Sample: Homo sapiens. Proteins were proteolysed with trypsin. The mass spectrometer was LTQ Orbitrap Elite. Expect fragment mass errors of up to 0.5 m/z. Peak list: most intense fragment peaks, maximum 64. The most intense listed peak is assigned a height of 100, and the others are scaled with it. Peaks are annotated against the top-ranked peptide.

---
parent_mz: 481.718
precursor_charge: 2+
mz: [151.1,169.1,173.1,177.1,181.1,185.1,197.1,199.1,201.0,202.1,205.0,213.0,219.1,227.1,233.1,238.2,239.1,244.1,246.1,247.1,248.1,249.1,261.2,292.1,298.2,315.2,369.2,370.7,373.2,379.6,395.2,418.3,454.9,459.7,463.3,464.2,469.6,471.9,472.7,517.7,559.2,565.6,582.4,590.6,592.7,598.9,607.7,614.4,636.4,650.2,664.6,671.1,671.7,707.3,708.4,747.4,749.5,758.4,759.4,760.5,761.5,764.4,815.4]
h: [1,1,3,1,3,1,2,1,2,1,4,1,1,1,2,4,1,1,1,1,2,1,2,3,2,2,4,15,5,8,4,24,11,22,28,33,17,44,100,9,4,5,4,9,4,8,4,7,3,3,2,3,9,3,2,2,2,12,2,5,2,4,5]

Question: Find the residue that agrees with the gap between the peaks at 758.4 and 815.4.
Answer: Measured gap 57.0 versus residue mass 57.0: a match to glycine (G).

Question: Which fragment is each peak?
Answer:
181.1,y1
238.2,y2
369.2,y3
614.4,y5
758.4,y7
379.6,y7²⁺
815.4,y8
205.0,b2
292.1,b3
370.7,y7-H2O²⁺
707.3,b7-H2O
764.4,b8-H2O
472.7,parent-H2O²⁺
759.4,y7+i

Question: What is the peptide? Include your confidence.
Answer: FGSGMNMGR[+6.0201]
Probability correct: 99%

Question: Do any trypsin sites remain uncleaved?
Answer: The peptide contains none.

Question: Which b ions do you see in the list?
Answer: b2 and b3.